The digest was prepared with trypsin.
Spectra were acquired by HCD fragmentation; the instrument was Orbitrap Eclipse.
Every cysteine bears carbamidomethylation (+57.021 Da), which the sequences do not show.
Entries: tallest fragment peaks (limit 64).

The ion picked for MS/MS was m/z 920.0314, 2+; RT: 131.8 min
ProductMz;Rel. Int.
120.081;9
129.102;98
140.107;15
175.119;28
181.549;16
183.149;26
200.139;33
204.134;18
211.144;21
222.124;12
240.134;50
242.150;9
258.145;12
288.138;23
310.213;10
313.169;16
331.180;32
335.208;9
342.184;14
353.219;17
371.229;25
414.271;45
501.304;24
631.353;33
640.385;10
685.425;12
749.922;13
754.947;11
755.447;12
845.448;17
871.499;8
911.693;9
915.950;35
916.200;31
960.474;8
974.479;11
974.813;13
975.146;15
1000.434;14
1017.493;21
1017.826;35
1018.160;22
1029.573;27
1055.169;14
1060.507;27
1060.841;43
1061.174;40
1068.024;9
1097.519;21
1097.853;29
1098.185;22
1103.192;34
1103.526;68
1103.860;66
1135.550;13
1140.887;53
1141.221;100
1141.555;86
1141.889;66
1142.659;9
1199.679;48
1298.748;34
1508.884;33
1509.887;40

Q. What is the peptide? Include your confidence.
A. AKMPIVGLGTWK(prop)SPLGK
Chance of being right: 90%

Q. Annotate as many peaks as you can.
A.
ion	m/z
y1-H2O	129.102
y11	1199.679
y4	414.271
y14 M+1	1509.887
y12	1298.748
y14	1508.884
b2	200.139
b3	331.180
y9	1029.573
y5	501.304
y2	204.134
b3-H2O	313.169
int(MPI)	342.184
y14^2 M+1	755.447
y6	685.425
y14^2	754.947
int(PIV)	310.213
b6	640.385
y10	1142.659
y7	871.499